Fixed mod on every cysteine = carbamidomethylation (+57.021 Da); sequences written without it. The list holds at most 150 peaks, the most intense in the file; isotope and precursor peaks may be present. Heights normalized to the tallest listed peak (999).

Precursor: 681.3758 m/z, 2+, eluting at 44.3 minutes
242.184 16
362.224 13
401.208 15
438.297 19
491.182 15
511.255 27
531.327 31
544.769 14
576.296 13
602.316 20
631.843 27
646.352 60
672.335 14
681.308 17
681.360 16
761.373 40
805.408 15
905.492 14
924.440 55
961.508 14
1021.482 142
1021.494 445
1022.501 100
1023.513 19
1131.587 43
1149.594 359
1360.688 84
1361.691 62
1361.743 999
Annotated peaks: {"531.327": "y5", "646.352": "y6", "761.373": "y7", "924.440": "y8", "1021.494": "y9", "511.255": "y9²⁺", "1149.594": "y10", "631.843": "y11²⁺", "1131.587": "y10-H2O", "1361.743": "prec", "491.182": "int PYDD", "1022.501": "y9 isotope", "1023.513": "y9 2nd isotope"}
Matches: {"VLKPYDDAATIR": "very strong, 99%"}
Mods: none | Molecular formula: C61H100N16O19 | Theoretical neutral mass: 1360.7351 Da | Error: +1.5 ppm | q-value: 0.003 | Measured neutral mass: 1360.737 Da

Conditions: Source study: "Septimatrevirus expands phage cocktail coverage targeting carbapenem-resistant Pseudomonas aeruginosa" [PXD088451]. Digestion of the proteins employed trypsin. Instrument for these spectra: timsTOF HT.